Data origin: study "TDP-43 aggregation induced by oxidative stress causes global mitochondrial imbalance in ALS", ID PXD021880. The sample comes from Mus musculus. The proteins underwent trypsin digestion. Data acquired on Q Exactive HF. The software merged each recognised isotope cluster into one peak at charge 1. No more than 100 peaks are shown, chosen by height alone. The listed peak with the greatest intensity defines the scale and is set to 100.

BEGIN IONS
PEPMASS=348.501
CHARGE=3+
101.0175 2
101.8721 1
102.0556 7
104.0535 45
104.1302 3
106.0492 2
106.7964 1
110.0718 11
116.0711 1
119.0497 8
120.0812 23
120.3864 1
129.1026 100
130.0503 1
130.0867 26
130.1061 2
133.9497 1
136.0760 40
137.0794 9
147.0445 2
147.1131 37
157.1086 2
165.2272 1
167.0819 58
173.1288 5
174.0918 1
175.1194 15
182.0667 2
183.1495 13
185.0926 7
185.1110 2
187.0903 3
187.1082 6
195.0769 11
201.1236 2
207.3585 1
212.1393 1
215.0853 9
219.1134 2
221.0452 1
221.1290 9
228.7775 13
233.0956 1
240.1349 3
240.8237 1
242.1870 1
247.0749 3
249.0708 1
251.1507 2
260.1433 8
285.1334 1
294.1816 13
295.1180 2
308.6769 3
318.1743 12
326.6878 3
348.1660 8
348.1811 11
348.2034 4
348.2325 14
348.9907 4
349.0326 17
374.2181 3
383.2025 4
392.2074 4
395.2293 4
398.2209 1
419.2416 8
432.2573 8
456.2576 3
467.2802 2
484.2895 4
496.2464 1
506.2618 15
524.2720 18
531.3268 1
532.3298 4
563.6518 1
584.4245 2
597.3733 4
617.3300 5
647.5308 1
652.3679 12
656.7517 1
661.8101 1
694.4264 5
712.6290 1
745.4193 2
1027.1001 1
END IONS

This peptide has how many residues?
Peptide length = 8 residues.

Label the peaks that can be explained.
102.06: a1 | 104.05: imm(M) | 120.08: imm(F) | 129.10: y1-H2O | 130.09: y1-NH3 | 130.11: y1-H2O M+1 | 147.11: y1 | 233.10: a2 | 294.18: y2 | 318.17: y5-NH3^2 | 326.69: y5^2 | 383.20: y6-H2O^2 | 392.21: y6^2 | 395.23: y3 | 506.26: y4-H2O | 524.27: y4 | 652.37: y5

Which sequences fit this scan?
EMMKETFK
Reliability: high, 99%
Other contenders: nothing close

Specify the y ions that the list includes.
y1, y2, y3, y4, y5 and y6.